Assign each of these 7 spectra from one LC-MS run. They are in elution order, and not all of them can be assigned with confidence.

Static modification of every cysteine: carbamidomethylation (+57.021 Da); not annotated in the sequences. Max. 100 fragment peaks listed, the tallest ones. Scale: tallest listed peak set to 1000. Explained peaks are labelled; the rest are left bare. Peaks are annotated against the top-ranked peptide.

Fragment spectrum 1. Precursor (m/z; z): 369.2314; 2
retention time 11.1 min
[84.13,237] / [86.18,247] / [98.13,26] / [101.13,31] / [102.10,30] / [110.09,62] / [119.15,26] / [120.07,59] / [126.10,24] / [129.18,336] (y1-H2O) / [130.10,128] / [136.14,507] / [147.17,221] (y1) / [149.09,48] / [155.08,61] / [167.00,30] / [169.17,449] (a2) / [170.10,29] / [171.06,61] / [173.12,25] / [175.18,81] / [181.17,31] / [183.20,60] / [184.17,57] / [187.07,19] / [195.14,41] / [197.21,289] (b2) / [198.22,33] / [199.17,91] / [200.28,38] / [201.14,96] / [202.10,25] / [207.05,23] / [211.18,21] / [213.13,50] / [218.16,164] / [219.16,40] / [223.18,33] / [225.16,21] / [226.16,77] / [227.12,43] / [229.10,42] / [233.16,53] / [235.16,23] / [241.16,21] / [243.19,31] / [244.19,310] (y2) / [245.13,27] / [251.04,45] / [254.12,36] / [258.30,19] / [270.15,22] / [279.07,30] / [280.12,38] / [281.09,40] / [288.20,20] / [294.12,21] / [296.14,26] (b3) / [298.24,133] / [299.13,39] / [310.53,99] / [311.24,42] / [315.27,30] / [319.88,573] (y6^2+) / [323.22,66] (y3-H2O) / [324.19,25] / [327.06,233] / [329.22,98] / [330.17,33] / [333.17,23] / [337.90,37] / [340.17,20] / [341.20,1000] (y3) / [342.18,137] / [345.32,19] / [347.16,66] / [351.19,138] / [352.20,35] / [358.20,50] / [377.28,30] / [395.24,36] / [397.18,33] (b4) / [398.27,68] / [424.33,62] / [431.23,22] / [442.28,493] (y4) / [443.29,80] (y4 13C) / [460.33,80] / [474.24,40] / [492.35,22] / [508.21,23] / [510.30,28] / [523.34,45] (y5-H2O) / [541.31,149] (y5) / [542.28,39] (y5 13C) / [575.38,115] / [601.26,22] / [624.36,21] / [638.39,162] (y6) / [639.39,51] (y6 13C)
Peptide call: VPVTPPK
Reliability: 99%
Other candidates: none in contention

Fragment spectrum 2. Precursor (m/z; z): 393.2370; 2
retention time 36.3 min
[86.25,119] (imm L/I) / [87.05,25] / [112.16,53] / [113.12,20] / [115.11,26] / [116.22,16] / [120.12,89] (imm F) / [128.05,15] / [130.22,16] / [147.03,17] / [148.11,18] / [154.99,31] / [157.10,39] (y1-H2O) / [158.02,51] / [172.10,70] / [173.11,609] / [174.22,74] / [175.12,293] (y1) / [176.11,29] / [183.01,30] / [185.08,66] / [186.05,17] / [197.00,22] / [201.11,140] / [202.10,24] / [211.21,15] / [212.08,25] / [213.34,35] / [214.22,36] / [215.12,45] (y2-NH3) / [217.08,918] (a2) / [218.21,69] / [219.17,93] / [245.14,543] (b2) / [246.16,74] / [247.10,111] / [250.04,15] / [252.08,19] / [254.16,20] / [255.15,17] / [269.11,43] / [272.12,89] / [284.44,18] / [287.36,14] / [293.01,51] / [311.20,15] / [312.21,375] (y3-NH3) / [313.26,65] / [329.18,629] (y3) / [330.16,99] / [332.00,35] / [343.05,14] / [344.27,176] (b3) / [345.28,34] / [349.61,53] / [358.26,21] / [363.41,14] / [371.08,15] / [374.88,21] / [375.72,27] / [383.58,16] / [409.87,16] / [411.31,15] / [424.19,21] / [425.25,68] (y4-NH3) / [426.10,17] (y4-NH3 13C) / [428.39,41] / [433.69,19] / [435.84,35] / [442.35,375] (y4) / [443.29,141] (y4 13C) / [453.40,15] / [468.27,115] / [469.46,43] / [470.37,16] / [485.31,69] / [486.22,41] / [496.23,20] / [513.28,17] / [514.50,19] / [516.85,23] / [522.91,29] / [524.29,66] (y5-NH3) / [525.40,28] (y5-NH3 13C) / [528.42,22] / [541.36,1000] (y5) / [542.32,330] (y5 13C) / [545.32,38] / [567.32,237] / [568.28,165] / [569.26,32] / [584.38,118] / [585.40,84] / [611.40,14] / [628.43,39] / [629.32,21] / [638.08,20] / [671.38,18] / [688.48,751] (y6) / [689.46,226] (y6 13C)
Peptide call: PFVIPGR
Reliability: 80%
Other candidates: something unlisted, probability 20%

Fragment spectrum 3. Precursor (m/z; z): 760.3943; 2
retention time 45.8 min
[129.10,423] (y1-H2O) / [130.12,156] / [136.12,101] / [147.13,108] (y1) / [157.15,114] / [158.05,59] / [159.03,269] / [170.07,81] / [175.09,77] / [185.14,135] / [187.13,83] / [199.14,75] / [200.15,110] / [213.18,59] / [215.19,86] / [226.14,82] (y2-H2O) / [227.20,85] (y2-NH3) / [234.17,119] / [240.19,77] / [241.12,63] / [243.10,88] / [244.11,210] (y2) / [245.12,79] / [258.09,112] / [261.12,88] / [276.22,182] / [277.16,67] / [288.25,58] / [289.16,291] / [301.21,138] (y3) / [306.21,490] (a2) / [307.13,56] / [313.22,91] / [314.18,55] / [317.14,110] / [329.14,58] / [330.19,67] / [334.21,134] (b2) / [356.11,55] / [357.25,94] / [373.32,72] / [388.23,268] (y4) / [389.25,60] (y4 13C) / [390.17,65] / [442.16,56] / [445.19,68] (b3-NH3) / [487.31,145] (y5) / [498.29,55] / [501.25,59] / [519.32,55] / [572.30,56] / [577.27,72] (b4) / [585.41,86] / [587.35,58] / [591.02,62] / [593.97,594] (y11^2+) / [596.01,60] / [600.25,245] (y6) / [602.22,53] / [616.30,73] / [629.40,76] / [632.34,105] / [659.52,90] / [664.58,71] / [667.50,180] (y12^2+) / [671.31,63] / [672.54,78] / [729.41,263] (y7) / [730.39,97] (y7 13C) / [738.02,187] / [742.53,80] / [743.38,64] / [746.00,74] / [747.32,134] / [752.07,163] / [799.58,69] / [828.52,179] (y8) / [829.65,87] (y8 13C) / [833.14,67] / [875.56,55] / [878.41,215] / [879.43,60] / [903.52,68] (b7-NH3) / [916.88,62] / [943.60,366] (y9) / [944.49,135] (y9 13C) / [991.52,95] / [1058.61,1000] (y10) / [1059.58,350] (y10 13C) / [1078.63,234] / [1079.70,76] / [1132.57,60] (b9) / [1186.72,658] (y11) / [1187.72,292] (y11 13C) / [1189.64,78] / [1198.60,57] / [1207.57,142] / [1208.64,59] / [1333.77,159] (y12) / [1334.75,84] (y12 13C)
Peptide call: WFKDDVELVSGPK
Reliability: 99%
Other candidates: none in contention

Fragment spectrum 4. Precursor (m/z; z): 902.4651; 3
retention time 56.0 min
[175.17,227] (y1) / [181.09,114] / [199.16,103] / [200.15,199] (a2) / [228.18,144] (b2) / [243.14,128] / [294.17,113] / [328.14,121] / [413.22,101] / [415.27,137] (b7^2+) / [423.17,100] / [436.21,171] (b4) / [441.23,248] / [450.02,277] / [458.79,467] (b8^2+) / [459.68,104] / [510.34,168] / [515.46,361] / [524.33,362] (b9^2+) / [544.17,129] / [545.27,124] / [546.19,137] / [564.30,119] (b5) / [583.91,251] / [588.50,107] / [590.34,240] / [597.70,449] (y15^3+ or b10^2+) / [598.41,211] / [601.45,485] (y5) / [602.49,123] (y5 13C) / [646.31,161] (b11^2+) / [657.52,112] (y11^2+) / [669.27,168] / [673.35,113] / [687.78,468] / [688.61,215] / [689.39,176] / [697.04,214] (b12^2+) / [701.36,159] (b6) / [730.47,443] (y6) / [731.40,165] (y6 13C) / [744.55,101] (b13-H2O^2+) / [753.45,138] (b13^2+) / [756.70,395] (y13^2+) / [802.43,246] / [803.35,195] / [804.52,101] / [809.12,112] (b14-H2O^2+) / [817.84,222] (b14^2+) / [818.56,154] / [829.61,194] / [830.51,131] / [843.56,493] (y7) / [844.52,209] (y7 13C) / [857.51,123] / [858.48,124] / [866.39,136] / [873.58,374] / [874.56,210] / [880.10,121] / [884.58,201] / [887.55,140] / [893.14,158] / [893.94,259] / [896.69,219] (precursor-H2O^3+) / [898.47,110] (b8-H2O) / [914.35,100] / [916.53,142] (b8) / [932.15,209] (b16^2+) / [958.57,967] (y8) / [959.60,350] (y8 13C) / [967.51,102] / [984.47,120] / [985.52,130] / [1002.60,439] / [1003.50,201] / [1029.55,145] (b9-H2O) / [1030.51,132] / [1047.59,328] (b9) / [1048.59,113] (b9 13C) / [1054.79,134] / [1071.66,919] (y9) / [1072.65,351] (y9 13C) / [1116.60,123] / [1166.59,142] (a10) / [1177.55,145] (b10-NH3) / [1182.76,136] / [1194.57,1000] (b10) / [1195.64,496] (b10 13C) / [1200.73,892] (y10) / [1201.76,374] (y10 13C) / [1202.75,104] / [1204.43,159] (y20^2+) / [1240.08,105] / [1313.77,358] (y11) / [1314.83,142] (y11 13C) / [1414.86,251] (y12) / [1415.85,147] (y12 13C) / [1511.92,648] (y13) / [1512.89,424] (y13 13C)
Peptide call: NLAHQHQSMFPTLEIDIEGQLKR
Reliability: 99%
Other candidates: none in contention

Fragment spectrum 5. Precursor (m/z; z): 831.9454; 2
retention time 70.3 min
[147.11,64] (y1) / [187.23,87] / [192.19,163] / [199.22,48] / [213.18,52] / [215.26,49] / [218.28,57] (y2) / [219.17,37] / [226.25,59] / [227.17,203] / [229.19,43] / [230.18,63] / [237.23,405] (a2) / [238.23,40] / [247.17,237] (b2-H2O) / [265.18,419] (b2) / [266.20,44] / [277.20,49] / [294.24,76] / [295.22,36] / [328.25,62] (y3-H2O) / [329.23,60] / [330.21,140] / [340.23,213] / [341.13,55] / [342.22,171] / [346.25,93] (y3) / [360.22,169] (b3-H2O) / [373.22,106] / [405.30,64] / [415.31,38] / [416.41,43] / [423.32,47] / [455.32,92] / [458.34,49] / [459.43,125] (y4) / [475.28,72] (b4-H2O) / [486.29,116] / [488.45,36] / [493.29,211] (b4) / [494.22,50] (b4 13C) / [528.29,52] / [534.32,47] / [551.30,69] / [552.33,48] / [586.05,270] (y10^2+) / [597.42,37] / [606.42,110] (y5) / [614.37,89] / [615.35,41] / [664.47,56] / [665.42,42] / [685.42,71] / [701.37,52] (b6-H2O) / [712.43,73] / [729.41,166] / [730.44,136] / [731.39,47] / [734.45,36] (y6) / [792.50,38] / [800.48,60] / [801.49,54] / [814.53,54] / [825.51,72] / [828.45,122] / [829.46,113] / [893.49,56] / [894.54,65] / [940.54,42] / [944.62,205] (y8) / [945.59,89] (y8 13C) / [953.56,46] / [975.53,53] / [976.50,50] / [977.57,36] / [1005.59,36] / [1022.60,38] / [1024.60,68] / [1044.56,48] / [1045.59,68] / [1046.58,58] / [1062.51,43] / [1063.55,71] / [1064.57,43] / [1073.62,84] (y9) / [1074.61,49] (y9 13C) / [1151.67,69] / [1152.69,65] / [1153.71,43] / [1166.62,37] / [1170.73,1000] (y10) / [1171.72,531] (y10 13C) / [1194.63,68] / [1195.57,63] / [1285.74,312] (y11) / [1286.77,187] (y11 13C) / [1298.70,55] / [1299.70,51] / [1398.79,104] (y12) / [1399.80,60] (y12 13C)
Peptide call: YTIDPELPQFIQAK
Reliability: 90%
Other candidates: none in contention

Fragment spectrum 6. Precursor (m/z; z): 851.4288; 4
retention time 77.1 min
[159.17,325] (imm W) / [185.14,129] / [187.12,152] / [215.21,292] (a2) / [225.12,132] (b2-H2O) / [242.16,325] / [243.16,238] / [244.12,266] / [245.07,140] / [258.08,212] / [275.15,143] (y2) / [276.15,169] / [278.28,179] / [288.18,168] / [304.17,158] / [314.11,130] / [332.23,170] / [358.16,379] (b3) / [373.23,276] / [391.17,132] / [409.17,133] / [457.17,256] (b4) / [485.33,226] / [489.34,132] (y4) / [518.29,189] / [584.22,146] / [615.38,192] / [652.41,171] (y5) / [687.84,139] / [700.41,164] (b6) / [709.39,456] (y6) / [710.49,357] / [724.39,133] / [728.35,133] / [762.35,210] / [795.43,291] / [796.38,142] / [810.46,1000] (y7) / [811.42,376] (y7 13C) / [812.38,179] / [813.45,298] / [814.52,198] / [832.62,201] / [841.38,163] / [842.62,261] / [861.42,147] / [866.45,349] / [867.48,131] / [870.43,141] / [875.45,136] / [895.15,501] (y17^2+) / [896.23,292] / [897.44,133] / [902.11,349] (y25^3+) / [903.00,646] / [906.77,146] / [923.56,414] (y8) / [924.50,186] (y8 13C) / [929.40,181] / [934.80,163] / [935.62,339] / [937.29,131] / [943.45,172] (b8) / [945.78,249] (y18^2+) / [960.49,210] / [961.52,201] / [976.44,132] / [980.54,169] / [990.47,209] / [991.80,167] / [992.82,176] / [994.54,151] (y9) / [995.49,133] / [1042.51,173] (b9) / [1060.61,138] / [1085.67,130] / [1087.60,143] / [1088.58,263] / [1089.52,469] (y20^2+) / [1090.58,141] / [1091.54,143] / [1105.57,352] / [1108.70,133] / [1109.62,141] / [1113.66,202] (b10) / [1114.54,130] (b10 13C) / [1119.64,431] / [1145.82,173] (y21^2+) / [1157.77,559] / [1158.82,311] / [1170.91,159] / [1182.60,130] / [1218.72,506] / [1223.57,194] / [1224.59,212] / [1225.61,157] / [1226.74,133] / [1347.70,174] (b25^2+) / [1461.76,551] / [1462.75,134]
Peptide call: IEDVWGENVALTWTPPKDDGNAAITGYTIQK
Reliability: 99%
Other candidates: none in contention

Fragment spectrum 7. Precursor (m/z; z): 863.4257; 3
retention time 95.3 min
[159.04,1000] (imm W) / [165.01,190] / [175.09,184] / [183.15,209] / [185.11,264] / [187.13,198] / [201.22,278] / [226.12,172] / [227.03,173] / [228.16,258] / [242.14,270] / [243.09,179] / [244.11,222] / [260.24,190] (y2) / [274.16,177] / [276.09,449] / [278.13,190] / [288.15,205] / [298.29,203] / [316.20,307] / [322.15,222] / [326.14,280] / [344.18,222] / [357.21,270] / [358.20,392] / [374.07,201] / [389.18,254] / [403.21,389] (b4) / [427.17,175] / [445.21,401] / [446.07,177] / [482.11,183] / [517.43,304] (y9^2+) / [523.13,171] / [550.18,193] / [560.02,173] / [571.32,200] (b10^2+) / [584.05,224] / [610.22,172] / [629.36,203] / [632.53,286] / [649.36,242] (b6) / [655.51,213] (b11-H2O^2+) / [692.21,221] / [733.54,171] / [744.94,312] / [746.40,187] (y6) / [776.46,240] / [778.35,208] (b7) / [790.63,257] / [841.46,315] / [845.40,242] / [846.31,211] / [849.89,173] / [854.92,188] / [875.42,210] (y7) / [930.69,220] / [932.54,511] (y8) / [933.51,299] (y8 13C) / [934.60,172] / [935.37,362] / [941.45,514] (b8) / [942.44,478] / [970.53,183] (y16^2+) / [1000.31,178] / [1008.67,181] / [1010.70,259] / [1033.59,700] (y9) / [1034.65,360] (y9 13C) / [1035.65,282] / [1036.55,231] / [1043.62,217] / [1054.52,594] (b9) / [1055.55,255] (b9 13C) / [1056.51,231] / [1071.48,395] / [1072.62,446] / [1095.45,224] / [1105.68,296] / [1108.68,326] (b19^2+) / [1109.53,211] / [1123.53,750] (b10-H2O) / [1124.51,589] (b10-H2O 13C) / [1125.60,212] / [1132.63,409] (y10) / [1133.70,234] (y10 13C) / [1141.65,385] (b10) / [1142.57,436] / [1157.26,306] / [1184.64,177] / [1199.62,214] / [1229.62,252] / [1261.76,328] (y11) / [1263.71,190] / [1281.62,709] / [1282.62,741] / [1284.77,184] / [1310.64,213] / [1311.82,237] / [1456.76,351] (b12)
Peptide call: (-17.03)-QGPHFVEYLSWEVTGECNVLLK
Reliability: 99%
Other candidates: none in contention

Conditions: Sample organism: Homo sapiens. Recorded for this sample: material: skeletal muscle biopsy; clinical group: healthy (no neuromuscular disorder); extract: whole tissue protein lysate, tryptic digest. The protein sample was treated with trypsin for digestion. Precursors were fragmented using HCD; instrument: Orbitrap Fusion Lumos. Fragment tolerance: 0.5 m/z.